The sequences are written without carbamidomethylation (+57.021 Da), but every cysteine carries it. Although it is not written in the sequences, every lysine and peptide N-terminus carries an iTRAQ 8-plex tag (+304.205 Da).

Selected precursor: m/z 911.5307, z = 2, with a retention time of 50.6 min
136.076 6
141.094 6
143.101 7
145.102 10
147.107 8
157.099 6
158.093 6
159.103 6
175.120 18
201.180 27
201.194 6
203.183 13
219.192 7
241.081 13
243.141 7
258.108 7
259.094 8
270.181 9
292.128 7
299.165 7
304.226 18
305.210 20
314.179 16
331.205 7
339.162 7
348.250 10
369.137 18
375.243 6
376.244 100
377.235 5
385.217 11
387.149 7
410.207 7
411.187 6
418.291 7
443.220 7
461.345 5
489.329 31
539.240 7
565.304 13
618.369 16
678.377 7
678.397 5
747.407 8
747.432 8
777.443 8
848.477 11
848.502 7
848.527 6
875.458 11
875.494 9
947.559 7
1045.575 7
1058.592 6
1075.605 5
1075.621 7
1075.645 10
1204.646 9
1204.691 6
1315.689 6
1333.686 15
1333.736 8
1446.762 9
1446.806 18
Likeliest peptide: AIEEQVAVIYAGVR (very high, 99%)
Mass error: +9.1 ppm; Bond coverage: 11 of 13; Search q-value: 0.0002; Measured neutral mass: 1821.047 Da
Interpreted peaks: imm(Y) 136.076, y1-NH3 158.093, y1 175.120, internal-EQ 258.108, internal-VAV 270.181, internal-YAG 292.128, whole tag 305.210, y3-NH3 314.179, y3 331.205, a1 348.250, internal-EEQ-H2O 369.137, b1 376.244, y4-NH3 385.217, internal-EEQ 387.149, a2 461.345, b2 489.329, y5 565.304, b3 618.369, y6 678.397, b4 747.407, y7 777.443, y8 848.502, b5 875.494, y9 947.559, b7 1045.575, y10-NH3 1058.592, y10 1075.621, y11 1204.646, y12-H2O 1315.689, y12 1333.736, y13 1446.806

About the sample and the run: The material is from Rattus norvegicus. Experimental condition: strain: Sprague-Dawley; material: whole brain tissue; time: 24 h after surgery; mixed groups: cecal ligation and puncture sepsis and sham surgery. For digestion, trypsin was used. Instrument of acquisition: TripleTOF 5600.